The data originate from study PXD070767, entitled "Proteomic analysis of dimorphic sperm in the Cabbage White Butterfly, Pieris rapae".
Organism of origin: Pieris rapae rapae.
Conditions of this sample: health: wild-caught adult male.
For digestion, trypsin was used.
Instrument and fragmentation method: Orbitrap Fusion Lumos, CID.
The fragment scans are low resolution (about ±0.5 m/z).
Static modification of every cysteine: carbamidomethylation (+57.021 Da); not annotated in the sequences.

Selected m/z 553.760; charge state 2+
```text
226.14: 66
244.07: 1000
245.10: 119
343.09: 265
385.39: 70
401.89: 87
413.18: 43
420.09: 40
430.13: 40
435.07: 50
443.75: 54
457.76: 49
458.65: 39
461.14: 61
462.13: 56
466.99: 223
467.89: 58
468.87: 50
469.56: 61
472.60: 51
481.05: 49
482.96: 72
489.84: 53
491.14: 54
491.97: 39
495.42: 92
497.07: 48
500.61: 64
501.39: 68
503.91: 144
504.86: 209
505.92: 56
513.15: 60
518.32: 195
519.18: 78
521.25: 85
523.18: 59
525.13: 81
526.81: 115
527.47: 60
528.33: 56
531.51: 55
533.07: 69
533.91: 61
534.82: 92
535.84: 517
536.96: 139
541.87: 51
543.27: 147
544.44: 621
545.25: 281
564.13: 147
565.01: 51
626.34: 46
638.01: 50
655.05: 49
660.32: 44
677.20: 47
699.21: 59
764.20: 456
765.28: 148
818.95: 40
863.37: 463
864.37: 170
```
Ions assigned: 435.07 = y_3 | 564.13 = y_4 | 677.20 = y_5 | 764.20 = y_6 | 863.37 = y_7 | 244.07 = b_2 | 343.09 = b_3 | 430.13 = b_4 | 543.27 = b_5 | 660.32 = y_5-NH3 | 413.18 = b_4-NH3 | 525.13 = b_5-H2O | 544.44 = precursor-H2O++ | 565.01 = y_4 M+1 | 765.28 = y_6 M+1 | 864.37 = y_7 M+1
Best hit: NEVSIEMER (0.99)
Modifications: none | Elemental formula: C44H75N13O18S | Calculated monoisotopic mass: 1105.5074 Da | Explained intensity: 47% | Backbone bonds with an ion: 5 of 8